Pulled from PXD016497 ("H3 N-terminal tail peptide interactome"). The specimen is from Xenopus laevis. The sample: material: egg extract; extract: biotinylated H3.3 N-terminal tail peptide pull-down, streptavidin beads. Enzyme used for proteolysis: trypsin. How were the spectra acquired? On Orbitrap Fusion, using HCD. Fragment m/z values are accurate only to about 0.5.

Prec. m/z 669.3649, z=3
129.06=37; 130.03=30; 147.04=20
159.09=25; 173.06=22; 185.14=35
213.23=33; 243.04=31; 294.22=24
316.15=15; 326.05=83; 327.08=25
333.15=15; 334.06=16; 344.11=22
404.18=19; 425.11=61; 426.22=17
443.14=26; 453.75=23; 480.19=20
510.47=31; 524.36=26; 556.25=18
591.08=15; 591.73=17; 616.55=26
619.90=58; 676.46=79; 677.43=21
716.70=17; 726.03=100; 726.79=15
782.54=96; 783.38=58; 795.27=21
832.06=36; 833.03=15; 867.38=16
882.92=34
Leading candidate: (+42.01)-AETVLVIGGGGREHALAWK
Assignment confidence: very strong, 99%
PTMs: acetylation on the N-terminus | Formula: C90H144N26O26 | Precursor mass error: -0.8 ppm | Intensity explained: 62% | Cleavages seen: 10 of 18 | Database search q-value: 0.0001 | Organism: Xenopus laevis | Order taken from the database: A1-E2, G9-L16
Assigned peaks:
m/z 129.06: y(1)-18
m/z 147.04: y(1)
m/z 159.09: imm(W)
m/z 243.04: b(2)
m/z 316.15: a(3) or y(2)-17
m/z 326.05: b(3)-18
m/z 333.15: y(2)
m/z 344.11: b(3)
m/z 404.18: y(3)
m/z 425.11: b(4)-18
m/z 426.22: b(4)-18 M+1
m/z 443.14: b(4)
m/z 556.25: b(5)
m/z 591.73: y(11)(2+)
m/z 619.90: y(12)(2+)
m/z 676.46: y(13)(2+)
m/z 726.03: y(14)(2+)
m/z 782.54: y(15)(2+)
m/z 832.06: y(16)(2+)
m/z 882.92: y(17)(2+)